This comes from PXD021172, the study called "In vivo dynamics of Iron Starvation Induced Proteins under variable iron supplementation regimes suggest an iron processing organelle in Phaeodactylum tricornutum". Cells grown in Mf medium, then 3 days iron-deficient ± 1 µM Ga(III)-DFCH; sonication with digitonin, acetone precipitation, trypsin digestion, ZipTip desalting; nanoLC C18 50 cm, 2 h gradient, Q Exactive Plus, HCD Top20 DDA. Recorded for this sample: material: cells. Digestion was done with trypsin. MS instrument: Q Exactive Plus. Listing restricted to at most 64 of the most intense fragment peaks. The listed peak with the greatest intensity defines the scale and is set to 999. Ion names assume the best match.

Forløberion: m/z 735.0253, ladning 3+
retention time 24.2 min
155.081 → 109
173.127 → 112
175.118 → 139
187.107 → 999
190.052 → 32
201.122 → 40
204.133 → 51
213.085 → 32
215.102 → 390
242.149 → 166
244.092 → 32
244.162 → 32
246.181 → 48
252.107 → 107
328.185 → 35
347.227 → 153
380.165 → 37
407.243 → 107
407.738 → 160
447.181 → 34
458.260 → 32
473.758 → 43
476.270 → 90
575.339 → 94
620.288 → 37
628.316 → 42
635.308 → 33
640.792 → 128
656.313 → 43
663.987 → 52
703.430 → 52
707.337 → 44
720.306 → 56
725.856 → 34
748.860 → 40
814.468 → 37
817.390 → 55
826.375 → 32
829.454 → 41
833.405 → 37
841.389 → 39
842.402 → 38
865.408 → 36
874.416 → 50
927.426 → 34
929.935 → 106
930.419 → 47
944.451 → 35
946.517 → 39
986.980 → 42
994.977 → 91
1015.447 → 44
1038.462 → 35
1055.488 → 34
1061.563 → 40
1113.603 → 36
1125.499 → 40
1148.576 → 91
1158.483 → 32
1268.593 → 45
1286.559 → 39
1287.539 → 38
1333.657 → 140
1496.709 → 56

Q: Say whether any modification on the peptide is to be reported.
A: No reportable modification.

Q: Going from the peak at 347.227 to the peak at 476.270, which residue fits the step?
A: Observed difference: 129.043. Matching residue: glutamate (E). Residue mass: 129.043.

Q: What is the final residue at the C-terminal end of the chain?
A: Lysine, written K.

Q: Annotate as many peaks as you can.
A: 246.181 is y2, 347.227 is y3, 476.270 is y4, 575.339 is y5, 703.430 is y6, 946.517 is y8, 473.758 is y8^2, 1148.576 is y10, 1333.657 is y12, 1496.709 is y13, 748.860 is y13^2, 817.390 is y14^2, 874.416 is y15^2, 994.977 is y17^2, 215.102 is b2, 328.185 is b3, 707.337 is b6, 927.426 is b8, 1055.488 is b9, 458.260 is y4-H2O, 814.468 is y7-NH3, 407.243 is y7-H2O^2, 407.738 is y7-NH3^2, 865.408 is y15-H2O^2, 929.935 is y16-NH3^2, 1038.462 is b9-NH3, 1125.499 is b10-NH3, 187.107 is a2, 173.127 is int(TV-CO), 201.122 is int(TV), 242.149 is int(LQ), 244.092 is int(DQ), 252.107 is int(NH), 380.165 is int(QNH)

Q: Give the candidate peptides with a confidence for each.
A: DVLQNHYGQSDDQKVETVK (high, 99%)

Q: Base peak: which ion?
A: The peak at m/z 187.107 is a2: the first 2 residues (DV), charge 1+, minus CO.